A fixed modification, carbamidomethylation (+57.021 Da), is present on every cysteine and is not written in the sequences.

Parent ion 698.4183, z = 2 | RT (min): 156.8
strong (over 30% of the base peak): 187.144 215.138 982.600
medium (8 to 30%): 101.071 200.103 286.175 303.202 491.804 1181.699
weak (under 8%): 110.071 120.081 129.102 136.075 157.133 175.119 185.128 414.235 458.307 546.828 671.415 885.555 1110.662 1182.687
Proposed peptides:
1. TLAQPTLNVGLIR (prob. 0.99)
PTMs: none
Chemical formula: C62H110N18O18
Monoisotopic mass: 1394.8245 Da
Precursor error: -1.8 ppm
Intensity explained: 92%
Cleavages seen: 7 of 12
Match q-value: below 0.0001
Protein match: Type I restriction-modification system, S subunit (hsdS, Q88DS7)
Organism: Pseudomonas putida
Observed mass: 1394.822 Da
Order not shown by the fragments: T1-L2, T6-L7, N8-V9, G10-I12
Labelled peaks: 175.119 = y(1), 458.307 = y(4), 671.415 = y(6), 885.555 = y(8), 982.600 = y(9), 491.804 = y(9)^2, 1110.662 = y(10), 1181.699 = y(11), 215.138 = b(2), 286.175 = b(3), 414.235 = b(4), 546.828 = y(10)-18^2, 187.144 = a(2), 157.133 = int LA-28, 185.128 = int LA, 200.103 = int AQ, 101.071 = immonium Q

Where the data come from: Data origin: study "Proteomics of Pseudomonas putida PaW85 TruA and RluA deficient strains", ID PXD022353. The sample material stems from Pseudomonas putida KT2440. Conditions of this sample: strain: PaW85 (KT2440 isogenic); material: whole cells; genotype: wild type; medium: M9 glucose + casamino acids; time: mid-log phase. Protease used: trypsin. Instrument used: LTQ Orbitrap XL.